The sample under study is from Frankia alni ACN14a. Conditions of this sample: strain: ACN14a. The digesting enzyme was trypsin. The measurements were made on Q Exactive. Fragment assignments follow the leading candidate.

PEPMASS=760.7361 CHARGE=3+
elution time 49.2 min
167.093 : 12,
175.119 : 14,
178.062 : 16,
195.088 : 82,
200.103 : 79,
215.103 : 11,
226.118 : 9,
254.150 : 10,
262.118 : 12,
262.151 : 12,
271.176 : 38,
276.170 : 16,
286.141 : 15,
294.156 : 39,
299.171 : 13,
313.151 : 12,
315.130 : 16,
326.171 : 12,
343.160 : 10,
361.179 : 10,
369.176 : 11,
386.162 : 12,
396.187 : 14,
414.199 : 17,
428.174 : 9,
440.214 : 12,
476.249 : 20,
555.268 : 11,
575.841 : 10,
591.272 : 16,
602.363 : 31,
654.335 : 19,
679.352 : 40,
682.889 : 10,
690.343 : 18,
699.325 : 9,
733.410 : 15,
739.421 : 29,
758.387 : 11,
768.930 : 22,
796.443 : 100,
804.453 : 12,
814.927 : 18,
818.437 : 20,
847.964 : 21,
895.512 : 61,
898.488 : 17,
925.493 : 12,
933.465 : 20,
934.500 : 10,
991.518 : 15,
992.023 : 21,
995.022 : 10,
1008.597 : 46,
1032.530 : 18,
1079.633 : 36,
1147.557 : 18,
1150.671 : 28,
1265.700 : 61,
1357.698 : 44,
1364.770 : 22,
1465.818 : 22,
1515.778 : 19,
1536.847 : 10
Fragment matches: 175.119 -> y1 +R, 262.151 -> y2 +S, 602.363 -> y6, 739.421 -> y7 +H, 796.443 -> y8 +G, 895.512 -> y9 +V, 1008.597 -> y10 +L, 1079.633 -> y11 +A, 1150.671 -> y12 +A, 575.841 -> y12++, 1265.700 -> y13 +D, 1364.770 -> y14 +V, 682.889 -> y14++, 1465.818 -> y15 +T, 733.410 -> y15++, 1536.847 -> y16 +A, 768.930 -> y16++, 804.453 -> y17++ +A, 847.964 -> y18++ +S, 898.488 -> y19++ +T, 991.518 -> y21++ +DA, 200.103 -> b3 +AGA, 299.171 -> b4 +V, 414.199 -> b5 +D, 925.493 -> y20-NH3++, 396.187 -> b5-H2O, 271.176 -> a4, 215.103 -> VD internal, 286.141 -> AVD internal, 343.160 -> GAVD internal, 992.023 -> y21++ isotope
ID: AGAVDATSAATVDAALVGHGALVSR
Confidence in the match: confident, 99%
Elemental formula: C96H162N30O34 | Calculated mass: 2279.1870 Da | Protein's organism: Frankia alni | Neutral mass: 2279.186 Da
Probable second peptide in the scan: GHVFNVLGTPLDVDKVDAETR [z=3] - 195.088 -> b2, 294.156 -> b3, 476.249 -> y4, 555.268 -> b5, 591.272 -> y5, 654.335 -> b6, 690.343 -> y6, 818.437 -> y7, 933.465 -> y8, 1032.530 -> y9, 1147.557 -> y10, 1357.698 -> y12